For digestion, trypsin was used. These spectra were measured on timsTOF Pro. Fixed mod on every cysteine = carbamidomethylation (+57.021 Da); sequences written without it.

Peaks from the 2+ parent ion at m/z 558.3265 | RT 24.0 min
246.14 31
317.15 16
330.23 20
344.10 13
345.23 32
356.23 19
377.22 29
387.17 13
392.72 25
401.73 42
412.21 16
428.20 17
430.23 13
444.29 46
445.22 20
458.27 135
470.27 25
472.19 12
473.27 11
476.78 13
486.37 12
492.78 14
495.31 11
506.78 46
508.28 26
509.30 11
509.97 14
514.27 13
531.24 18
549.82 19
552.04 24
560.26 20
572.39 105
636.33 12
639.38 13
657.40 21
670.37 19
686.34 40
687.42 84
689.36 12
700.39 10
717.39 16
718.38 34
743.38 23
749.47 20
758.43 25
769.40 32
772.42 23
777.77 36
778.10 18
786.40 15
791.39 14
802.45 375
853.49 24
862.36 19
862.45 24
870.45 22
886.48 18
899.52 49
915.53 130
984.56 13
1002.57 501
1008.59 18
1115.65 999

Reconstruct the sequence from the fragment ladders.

Precursor neutral mass is 1114.638 Da (m/z 558.3265, charge state 2+).

From a start of water plus a proton (19.018), the y ions read from the C-terminal end:
y? 345.23: +326.21 = a stretch that the mass alone does not identify
y? 444.29: +99.06 = V
y? 572.39: +128.10 = K
y? 687.42: +115.03 = D
y? 802.45: +115.03 = D
y? 915.53: +113.08 = L/I
y? 1002.57: +87.04 = S
From the last y ion up to MH+: 113.08 = L/I

Partial sequence: LSLDDKV<gap 326.21>. I and L are not distinguished.

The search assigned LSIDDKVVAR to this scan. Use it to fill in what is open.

Gap 326.21 -> VAR (326.207)
The peptide's calculated mass is 1114.635 Da.

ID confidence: very high
Peak labels: {"345.23": "y3", "377.22": "b7-H2O++", "392.72": "y7-H2O++", "401.73": "y7++", "444.29": "y4", "458.27": "y8++", "492.78": "y9-H2O++", "549.82": "parent-NH3++", "572.39": "y5", "687.42": "y6", "802.45": "y7", "915.53": "y8", "984.56": "y9-H2O", "1002.57": "y9", "1115.65": "parent"}